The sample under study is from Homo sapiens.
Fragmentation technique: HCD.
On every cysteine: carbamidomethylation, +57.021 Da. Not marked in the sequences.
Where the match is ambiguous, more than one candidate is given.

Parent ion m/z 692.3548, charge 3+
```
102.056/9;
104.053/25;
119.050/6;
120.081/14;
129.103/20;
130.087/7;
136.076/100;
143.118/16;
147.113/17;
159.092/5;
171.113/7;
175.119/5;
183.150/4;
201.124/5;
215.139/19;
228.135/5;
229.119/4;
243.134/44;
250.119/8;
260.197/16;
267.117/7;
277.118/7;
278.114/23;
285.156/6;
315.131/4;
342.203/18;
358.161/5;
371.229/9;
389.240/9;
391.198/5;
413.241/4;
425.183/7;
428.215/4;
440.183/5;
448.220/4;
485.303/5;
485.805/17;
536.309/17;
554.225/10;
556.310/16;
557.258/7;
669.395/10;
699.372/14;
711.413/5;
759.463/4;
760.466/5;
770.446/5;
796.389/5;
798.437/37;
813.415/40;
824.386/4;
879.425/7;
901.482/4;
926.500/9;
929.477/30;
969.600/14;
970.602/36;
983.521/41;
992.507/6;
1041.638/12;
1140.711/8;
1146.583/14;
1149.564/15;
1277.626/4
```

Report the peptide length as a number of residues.
It contains 17 residues.

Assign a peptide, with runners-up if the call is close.
KIAQDLEMYGINYFEIK
P(correct): 0.99

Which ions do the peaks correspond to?
y1 (147.11) | y2 (260.20) | y3 (389.24) | y4 (536.31) | y5 (699.37) | y6 (813.42) | y7 (926.50) | y8 (983.52) | y9 (1146.58) | y10 (1277.63) | b5 (556.31) | b6 (669.40) | b7 (798.44) | b8 (929.48) | b10 (1149.56) | y1-H2O (129.10) | y1-NH3 (130.09) | y3-H2O (371.23) | y6-NH3 (796.39) | a7 (770.45) | a8 (901.48) | int. GI-CO (143.12) | int. GI (171.11) | int. DL-CO (201.12) | int. LE-CO (215.14) | int. IN (228.14) | int. DL (229.12) | int. LE (243.13) | int. NY-CO (250.12) | int. FE (277.12) | int. NY (278.11) | int. GIN (285.16) | int. AQD (315.13) | int. DLE (358.16) | int. INY (391.20) | int. NYF (425.18) | int. IAQD (428.22) | int. YFE (440.18) | int. YGIN (448.22) | int. NYFE (554.23) | immonium E (102.06) | immonium M (104.05) | immonium F (120.08) | immonium Y (136.08)

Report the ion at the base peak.
At m/z 136.076 the ion is immonium Y, which denotes the immonium ion of tyrosine.